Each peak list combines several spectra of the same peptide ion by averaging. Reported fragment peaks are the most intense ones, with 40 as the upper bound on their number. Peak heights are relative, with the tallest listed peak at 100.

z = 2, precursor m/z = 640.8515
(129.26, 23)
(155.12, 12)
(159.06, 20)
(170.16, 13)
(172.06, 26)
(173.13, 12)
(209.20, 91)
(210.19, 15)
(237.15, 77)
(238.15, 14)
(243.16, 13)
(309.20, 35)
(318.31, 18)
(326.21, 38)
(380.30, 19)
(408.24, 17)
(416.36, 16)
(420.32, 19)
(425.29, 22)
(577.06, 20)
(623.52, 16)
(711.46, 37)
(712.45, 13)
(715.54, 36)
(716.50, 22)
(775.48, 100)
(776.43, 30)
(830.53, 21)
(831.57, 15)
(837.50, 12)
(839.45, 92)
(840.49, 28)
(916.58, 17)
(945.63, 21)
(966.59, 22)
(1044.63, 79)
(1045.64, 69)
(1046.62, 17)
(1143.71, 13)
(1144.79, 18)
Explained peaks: a2 (209.20), b2 (237.15), b3-H2O (318.31), y3 (416.36), y6 (715.54), y6 M+1 (716.50), y7 (830.53), a8 (837.50), y8 (945.63), y9 (1044.63), y10 (1143.71)
Shortlist:
* HVVDDGLELRK - confident, 99%
Formula: C55H93N17O18
Share of listed intensity explained: 34%
Backbone bonds with an ion: 6 of 10

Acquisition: Sampled organism(s): Zea mays. Fragmentation technique: HCD. The fragment scans are low resolution (about ±0.5 m/z).